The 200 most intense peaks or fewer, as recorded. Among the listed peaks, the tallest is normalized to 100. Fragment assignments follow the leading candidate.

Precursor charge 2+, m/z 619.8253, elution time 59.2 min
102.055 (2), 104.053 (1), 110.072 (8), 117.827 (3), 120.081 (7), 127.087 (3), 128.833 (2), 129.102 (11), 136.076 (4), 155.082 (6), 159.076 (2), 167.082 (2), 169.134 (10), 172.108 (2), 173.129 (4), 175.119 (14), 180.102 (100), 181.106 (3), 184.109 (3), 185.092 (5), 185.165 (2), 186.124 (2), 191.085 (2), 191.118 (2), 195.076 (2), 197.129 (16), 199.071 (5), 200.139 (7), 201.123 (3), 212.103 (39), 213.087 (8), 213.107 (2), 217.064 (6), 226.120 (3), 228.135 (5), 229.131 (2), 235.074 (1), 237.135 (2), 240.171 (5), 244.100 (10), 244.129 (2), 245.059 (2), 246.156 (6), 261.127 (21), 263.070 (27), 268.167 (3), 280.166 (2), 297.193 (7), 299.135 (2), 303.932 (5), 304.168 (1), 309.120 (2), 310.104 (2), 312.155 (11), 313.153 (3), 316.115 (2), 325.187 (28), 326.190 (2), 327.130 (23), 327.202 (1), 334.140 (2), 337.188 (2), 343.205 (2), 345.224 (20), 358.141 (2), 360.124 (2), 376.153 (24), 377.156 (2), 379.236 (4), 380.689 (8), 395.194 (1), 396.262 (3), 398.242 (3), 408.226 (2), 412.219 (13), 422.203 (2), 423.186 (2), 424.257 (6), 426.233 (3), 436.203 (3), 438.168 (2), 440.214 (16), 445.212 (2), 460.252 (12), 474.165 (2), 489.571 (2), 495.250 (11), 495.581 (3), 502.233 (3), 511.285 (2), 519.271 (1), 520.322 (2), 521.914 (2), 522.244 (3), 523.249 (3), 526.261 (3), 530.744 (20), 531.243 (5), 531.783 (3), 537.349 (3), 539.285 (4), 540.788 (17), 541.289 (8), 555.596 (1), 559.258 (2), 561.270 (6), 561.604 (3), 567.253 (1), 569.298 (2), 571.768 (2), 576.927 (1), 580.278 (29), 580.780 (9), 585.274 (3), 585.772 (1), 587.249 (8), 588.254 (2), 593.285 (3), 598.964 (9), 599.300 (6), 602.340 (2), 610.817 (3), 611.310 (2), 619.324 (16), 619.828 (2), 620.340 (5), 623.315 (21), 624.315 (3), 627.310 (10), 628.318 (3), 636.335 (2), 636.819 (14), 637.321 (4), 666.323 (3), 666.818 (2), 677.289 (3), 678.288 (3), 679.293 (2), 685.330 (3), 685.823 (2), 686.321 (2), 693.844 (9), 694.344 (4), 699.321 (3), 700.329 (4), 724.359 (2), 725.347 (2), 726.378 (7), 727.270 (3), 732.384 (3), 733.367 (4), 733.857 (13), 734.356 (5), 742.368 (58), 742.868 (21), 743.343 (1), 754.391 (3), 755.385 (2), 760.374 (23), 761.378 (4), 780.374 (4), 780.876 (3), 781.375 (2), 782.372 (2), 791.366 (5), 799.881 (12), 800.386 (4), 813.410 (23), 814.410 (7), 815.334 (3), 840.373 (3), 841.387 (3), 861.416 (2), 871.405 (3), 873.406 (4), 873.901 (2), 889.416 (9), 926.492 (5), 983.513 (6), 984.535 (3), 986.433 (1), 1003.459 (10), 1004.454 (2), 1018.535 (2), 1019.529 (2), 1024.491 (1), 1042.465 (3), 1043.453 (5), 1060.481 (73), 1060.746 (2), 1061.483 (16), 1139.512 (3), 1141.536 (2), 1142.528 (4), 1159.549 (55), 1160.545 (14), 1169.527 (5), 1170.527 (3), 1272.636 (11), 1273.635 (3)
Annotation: y1+ +R = 175.119, y4+ +SYT = 526.261, y5+ +T = 627.310, y6+ +V = 726.378, y7+ +S = 813.410, y8+ +L = 926.492, y9+ +G = 983.513, y10++ +P = 540.788, y11++ +G = 569.298, b2+ +TG = 159.076, b4+ +PG = 313.153, b5+ +L = 426.233, y3-NH3+ = 422.203, y10-H2O++ = 531.783, b5-H2O+ = 408.226, a3+ = 228.135, a5+ = 398.242, parent-H2O++ = 610.817, parent-NH3++ = 611.310, imm. Y = 136.076, y10++ 13C = 541.289, y5+ 13C = 628.318, y7+ 13C = 814.410
Best match: TGPGLSVTSYTR
Conf.: 0.90
Close rivals: nothing close
Monoisotopic mass: 1237.6303 Da
Precursor mass error: +4.7 ppm
Matched intensity: 10%
Bonds covered: 9 of 11
Protein match: CD177 antigen (Cd177, Q8R2S8)
Species: Mus musculus
Residues whose order the peaks leave open: S9-T11
Probable co-eluting peptide: IM[+15.9949]DPNIVGNEHYDVAR [z=3] - y2+ = 246.156, b2+ = 261.127, y3+ = 345.224, b3+ = 376.153, y4+ = 460.252, b5+ = 587.249, y5+ = 623.315, b6+ = 700.329, y6+ = 760.374, y7+ = 889.416, y8+ = 1003.459, y9+ = 1060.481, y10+ = 1159.549, y11+ = 1272.636

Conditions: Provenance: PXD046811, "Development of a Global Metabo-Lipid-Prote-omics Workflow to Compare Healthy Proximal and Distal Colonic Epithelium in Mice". Sample species: Mus musculus. The digest was prepared with trypsin. MS/MS on Q Exactive HF-X, fragmentation by HCD.